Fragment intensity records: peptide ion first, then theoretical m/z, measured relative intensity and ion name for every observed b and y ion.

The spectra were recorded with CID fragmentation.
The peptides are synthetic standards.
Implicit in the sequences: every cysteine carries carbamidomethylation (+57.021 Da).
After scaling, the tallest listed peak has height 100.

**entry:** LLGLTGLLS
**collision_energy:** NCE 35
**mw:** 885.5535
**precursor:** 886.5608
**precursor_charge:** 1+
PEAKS
397.281,3.0% (b4+)
490.287,6.0% (y5+)
498.329,9.0% (b5+)
555.350,25.0% (b6+)
603.371,2.0% (y6+)
660.393,8.0% (y7+)
668.434,81.0% (b7+)
773.477,2.0% (y8+)
781.518,100.0% (b8+)
//

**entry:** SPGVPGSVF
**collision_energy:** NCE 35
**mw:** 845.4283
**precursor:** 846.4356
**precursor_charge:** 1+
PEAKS
242.114,1.0% (b3+)
341.182,13.0% (b4+)
409.208,2.0% (y4+)
506.261,100.0% (y5+)
582.288,4.0% (b7+)
605.329,5.0% (y6+)
662.351,4.0% (y7+)
681.357,39.0% (b8+)
//

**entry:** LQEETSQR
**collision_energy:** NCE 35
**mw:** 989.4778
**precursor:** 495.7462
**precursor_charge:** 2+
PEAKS
175.119,4.0% (y1+)
242.150,35.0% (b2+)
303.178,2.0% (y2+)
371.193,10.0% (b3+)
390.210,7.0% (y3+)
439.204,10.0% (y7++)
491.257,6.0% (y4+)
601.283,3.0% (b5+)
620.300,19.0% (y5+)
749.342,100.0% (y6+)
816.373,3.0% (b7+)
877.401,1.0% (y7+)
//

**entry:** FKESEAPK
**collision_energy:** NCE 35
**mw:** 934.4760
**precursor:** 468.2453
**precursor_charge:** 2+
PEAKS
147.113,3.0% (y1+)
244.166,10.0% (y2+)
276.171,23.0% (b2+)
315.203,14.0% (y3+)
346.666,2.0% (b6++)
395.193,23.0% (b7++)
405.213,9.0% (b3+)
444.245,6.0% (y4+)
492.245,2.0% (b4+)
531.277,18.0% (y5+)
621.288,9.0% (b5+)
660.320,100.0% (y6+)
692.325,10.0% (b6+)
788.415,4.0% (y7+)
789.378,4.0% (b7+)
//

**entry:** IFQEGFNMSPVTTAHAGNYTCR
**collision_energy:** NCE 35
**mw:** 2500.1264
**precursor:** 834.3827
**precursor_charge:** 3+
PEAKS
261.160,4.0% (b2+)
389.218,7.0% (b3+)
489.714,3.0% (y8++)
518.261,11.0% (b4+)
525.233,1.0% (y9++)
575.282,6.0% (b5+)
599.261,2.0% (y4+)
626.280,5.0% (y11++)
675.815,2.0% (y12++)
713.304,2.0% (y5+)
722.351,11.0% (b6+)
724.341,40.0% (y13++)
767.857,76.0% (y14++)
770.325,10.0% (y6+)
841.362,5.0% (y7+)
866.412,2.0% (b16++)
890.399,72.0% (y16++)
894.922,2.0% (b17++)
951.944,4.0% (b18++)
963.933,41.0% (y17++)
967.434,10.0% (b8+)
978.421,5.0% (y8+)
992.444,100.0% (y18++)
1049.458,3.0% (y9+)
1054.466,4.0% (b9+)
1056.965,83.0% (y19++)
1120.994,31.0% (y20++)
1150.506,2.0% (y10+)
1164.015,1.0% (b21++)
1194.528,3.0% (y21++)
1251.553,2.0% (y11+)
//

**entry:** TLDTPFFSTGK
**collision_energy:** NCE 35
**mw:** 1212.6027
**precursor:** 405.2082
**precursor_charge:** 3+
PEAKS
215.139,81.4% (b2+)
270.145,23.3% (y5++)
305.182,4.7% (y3+)
330.166,11.6% (b3+)
343.679,2.3% (y6++)
392.214,90.7% (y4+)
431.214,11.6% (b4+)
442.729,7.0% (y8++)
500.243,62.8% (y9++)
528.266,100.0% (b5+)
539.282,88.4% (y5+)
675.335,30.2% (b6+)
686.351,7.0% (y6+)
783.404,7.0% (y7+)
//

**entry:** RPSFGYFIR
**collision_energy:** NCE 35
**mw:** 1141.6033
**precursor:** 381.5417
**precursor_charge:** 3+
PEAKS
175.119,5.0% (y1+)
218.139,31.0% (y3++)
254.161,30.0% (b2+)
273.145,24.0% (b5++)
288.203,31.0% (y2+)
299.671,31.0% (y4++)
328.182,21.0% (y5++)
341.193,48.0% (b3+)
354.677,84.0% (b6++)
401.716,4.0% (y6++)
428.211,29.0% (b7++)
435.271,100.0% (y3+)
445.232,35.0% (y7++)
484.753,6.0% (b8++)
488.262,21.0% (b4+)
545.283,29.0% (b5+)
598.335,16.0% (y4+)
655.356,16.0% (y5+)
708.346,16.0% (b6+)
//

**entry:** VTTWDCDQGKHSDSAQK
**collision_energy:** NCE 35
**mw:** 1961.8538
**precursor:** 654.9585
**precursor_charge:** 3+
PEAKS
201.123,2.0% (b2+)
386.683,3.0% (y7++)
433.241,6.0% (y4+)
479.241,1.0% (y9++)
543.270,9.0% (y10++)
548.267,2.0% (y5+)
600.784,4.0% (y11++)
603.277,3.0% (b5+)
635.299,5.0% (y6+)
680.799,16.0% (y12++)
708.304,1.0% (b12++)
738.313,35.0% (y13++)
765.818,5.0% (b13++)
772.358,3.0% (y7+)
809.334,1.0% (b14++)
831.352,41.0% (y14++)
844.852,1.0% (b15++)
878.335,3.0% (b7+)
881.876,100.0% (y15++)
908.881,5.0% (b16++)
932.400,18.0% (y16++)
//

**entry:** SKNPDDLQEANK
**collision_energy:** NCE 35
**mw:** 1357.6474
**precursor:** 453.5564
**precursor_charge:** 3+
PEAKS
147.113,3.0% (y1+)
216.134,19.0% (b2+)
231.121,1.0% (y4++)
261.156,8.0% (y2+)
271.632,23.0% (b5++)
295.151,23.0% (y5++)
329.146,17.0% (b6++)
330.177,10.0% (b3+)
332.193,28.0% (y3+)
351.693,21.0% (y6++)
385.688,56.0% (b7++)
409.206,9.0% (y7++)
427.230,3.0% (b4+)
461.235,77.0% (y4+)
514.238,23.0% (b9++)
515.246,23.0% (y9++)
542.257,13.0% (b5+)
549.757,11.0% (b10++)
572.267,54.0% (y10++)
589.294,100.0% (y5+)
606.778,19.0% (b11++)
636.315,2.0% (y11++)
657.284,32.0% (b6+)
702.378,7.0% (y6+)
770.368,19.0% (b7+)
817.405,10.0% (y7+)
898.427,2.0% (b8+)
//